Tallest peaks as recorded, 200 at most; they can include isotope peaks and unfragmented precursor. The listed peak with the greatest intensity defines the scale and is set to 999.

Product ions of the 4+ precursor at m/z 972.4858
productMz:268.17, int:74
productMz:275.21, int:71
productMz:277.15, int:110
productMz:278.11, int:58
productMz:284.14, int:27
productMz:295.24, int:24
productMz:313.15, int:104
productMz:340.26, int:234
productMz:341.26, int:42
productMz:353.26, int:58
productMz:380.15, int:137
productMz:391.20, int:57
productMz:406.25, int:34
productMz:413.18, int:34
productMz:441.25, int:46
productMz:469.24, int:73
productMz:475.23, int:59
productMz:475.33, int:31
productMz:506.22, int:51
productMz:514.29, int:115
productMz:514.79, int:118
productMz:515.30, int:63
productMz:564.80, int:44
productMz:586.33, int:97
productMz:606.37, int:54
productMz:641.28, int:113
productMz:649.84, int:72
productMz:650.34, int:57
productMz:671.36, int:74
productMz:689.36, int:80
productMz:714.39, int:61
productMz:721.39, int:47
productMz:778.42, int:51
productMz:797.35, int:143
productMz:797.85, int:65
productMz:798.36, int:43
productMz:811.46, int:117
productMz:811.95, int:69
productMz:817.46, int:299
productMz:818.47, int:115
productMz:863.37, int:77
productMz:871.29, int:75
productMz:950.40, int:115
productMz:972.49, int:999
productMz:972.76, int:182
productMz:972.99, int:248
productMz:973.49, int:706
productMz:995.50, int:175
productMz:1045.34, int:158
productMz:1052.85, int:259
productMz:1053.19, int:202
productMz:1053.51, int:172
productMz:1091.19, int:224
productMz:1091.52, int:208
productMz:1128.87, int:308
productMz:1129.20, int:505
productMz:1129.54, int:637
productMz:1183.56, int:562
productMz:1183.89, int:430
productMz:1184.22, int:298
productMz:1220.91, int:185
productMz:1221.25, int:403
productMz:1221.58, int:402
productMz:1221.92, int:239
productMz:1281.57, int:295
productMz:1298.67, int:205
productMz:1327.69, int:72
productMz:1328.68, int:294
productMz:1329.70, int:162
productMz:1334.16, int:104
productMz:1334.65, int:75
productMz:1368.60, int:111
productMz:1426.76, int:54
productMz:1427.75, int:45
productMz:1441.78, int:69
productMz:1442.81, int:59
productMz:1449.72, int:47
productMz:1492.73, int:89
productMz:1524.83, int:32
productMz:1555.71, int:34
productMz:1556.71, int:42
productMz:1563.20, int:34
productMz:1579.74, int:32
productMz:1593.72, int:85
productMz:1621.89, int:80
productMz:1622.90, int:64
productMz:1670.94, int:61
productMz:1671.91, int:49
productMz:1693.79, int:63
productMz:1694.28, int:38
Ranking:
1. LILYNDGDSLQYIERDGTESYLTVSSHPNSLMKK: good, 90%
Theoretical neutral mass: 3885.9095 Da
Matched intensity: 40%
Protein: Serine/threonine-protein kinase PLK1 (Plk1, Q07832)
Identified fragments:
275.21 → y2
340.26 → b3
341.26 → b3 M+1
380.15 → internal-ESY
391.20 → internal-LYN
406.25 → y3
469.24 → y8-NH3²⁺
506.22 → internal-LYND
564.80 → y10²⁺
606.37 → y5
714.39 → b6-H2O
721.39 → y13²⁺
817.46 → y7
818.47 → y7 M+1
972.49 → prec⁴⁺
1128.87 → y30³⁺
1129.20 → y30³⁺ M+1
1129.54 → y30³⁺ M+2
1220.91 → y32³⁺
1221.25 → y32³⁺ M+1
1221.58 → y32³⁺ M+2
1221.92 → y32³⁺ M+3
1328.68 → y12
1441.78 → y13

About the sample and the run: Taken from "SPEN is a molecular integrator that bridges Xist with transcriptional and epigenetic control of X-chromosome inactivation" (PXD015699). The sample was taken from Mus musculus. Sample details: material: nuclear extract; extract: GFP-trap immunoprecipitate. The proteins underwent trypsin digestion. The instrument was Q Exactive HF-X, and the fragmentation method was HCD.